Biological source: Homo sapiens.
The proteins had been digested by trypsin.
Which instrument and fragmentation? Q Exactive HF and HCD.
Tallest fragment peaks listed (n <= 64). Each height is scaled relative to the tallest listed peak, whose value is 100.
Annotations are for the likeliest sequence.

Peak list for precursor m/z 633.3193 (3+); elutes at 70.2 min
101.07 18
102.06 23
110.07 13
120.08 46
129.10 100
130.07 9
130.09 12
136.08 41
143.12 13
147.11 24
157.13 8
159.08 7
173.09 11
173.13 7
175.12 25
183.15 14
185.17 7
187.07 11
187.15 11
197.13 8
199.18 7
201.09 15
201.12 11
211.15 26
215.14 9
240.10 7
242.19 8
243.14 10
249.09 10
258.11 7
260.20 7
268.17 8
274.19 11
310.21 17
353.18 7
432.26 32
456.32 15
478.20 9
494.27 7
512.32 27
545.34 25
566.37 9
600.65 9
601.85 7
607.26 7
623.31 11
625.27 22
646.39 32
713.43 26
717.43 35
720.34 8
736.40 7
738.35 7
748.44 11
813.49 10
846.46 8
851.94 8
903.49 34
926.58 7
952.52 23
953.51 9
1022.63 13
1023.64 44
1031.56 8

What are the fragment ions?
175.12 = y1 +R; 432.26 = y4 +SVA; 545.34 = y5 +L; 646.39 = y6 +T; 717.43 = y7 +A; 846.46 = y8 +E; 903.49 = y9 +G; 1031.56 = y10 +Q; 249.09 = b2 +TM(+15.99); 478.20 = b4 +TQ; 625.27 = b5 +F; 738.35 = b6 +L; 607.26 = b5-H2O; 720.34 = b6-H2O; 240.10 = GEA-H2O internal; 258.11 = GEA internal; 101.07 = imm Q; 102.06 = imm E; 120.08 = imm F

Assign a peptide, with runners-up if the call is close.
{"TM(+15.99)TQFLEQGEATLSVAR": 0.99}

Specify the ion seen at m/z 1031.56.
Assignment for m/z 1031.56: y10, i.e. the last 10 residues (QGEATLSVAR), charge 1+.

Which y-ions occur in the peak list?
y1, y4, y5, y6, y7, y8, y9 and y10.

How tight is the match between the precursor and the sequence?
Using the theoretical m/z of 633.3157, one obtains an error of +5.8 ppm.

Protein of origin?
Oxaloacetate tautomerase FAHD2B, mitochondrial (FAHD2B, Q6P2I3), residues 65 to 81 (other genes whose proteins hold it: 1).